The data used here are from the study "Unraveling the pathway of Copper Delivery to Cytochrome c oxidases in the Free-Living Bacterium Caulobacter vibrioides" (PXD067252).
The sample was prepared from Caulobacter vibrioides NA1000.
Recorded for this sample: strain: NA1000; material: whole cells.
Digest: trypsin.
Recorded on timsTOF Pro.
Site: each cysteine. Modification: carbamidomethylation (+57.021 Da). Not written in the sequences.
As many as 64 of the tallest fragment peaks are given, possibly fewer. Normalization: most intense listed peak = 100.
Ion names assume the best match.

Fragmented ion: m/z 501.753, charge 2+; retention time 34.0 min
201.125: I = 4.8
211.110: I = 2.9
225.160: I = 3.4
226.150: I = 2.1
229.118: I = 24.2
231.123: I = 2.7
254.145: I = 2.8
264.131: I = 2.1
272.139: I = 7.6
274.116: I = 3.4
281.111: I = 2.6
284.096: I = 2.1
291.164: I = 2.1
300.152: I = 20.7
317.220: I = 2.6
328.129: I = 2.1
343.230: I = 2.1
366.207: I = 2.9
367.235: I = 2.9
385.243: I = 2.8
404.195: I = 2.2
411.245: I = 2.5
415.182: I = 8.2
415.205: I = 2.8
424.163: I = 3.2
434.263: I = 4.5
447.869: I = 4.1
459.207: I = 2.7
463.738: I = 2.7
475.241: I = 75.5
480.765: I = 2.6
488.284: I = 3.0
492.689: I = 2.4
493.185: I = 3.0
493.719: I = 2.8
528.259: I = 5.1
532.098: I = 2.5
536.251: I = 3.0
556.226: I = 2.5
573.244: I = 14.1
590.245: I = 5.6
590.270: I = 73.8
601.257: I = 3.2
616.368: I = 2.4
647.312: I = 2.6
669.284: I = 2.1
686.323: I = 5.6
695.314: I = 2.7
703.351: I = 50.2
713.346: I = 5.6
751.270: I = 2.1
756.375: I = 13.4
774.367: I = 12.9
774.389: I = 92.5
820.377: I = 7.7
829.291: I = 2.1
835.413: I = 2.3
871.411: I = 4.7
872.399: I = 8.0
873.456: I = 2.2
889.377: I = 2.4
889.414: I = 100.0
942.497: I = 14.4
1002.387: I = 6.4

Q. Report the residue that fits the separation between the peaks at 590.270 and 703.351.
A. The gap equals 113.081 and corresponds to leucine or isoleucine (L/I), which has a residue mass of 113.084.

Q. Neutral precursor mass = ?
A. 1001.491 Da [(m/z − 1.00728) × 2].

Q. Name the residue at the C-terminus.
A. Residue: arginine (R).

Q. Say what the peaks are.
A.
ion	m/z
y7	889.414
y6	774.389
y3	475.241
y4	590.270
y5	703.351
b2	229.118
b3	300.152
y4-NH3	573.244
y6-H2O	756.375
int DALD	415.182
y5-NH3	686.323
a2	201.125
y7-H2O	871.411
b2-H2O	211.110

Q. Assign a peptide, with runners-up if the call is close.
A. IDALDWNR [0.99]

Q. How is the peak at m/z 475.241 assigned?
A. The ion y3 gives the peak at m/z 475.241; it corresponds to the last 3 residues (WNR), charge 1+.

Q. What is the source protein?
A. Protein FlaF (flaF, P21295), residues 28 to 35.

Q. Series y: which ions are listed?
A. y3, y4, y5, y6 and y7.

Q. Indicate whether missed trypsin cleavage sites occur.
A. None present.